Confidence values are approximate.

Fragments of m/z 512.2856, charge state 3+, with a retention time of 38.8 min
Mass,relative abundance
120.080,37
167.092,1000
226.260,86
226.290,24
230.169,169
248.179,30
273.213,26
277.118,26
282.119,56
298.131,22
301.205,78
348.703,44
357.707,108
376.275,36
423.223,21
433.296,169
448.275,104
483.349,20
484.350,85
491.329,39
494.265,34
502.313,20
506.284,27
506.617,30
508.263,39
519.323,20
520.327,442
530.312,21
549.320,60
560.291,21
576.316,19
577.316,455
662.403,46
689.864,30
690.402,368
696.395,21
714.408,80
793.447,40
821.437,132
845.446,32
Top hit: (tmt)-AFELMH(cam)SGK(tmt) - 90%
PTMs: a TMT 6/10/11-plex tag on the N-terminus, carbamidomethylation on H6 and a TMT 6/10/11-plex tag on K9; Elemental formula: C63[13C]8H113N15[15N]2O18S; Theoretical neutral mass: 1533.8379 Da; Precursor mass error: -1.9 ppm; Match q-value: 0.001
Ion assignments:
* 120.08 = Imm-F
* 230.17 = whole tag
* 273.21 = a1
* 277.12 = int. FE
* 282.12 = int. H(cam)S
* 301.21 = b1
* 348.70 = y4-H2O 2+
* 357.71 = y4 2+
* 376.28 = y1
* 423.22 = y5 2+
* 433.30 = y2
* 448.28 = b2
* 502.31 = y3-H2O
* 506.28 = p-H2O 3+
* 506.62 = p-H2O 3+ 13C
* 508.26 = b6 2+
* 520.33 = y3
* 549.32 = a3
* 577.32 = b3
* 662.40 = a4
* 690.40 = b4
* 696.40 = y4-H2O
* 714.41 = y4
* 793.45 = a5
* 821.44 = b5
* 845.45 = y5

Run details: The biological source of the sample is Homo sapiens. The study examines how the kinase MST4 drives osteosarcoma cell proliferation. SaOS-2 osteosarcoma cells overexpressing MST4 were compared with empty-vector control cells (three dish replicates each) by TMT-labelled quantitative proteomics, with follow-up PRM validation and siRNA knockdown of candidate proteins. Experimental condition: strain: SaOS-2; material: osteosarcoma cells; tmt mix: MST4 overexpression and empty vector control, three replicates each. Protease for the digest: trypsin. Instrument: Orbitrap Fusion (fragmentation by HCD).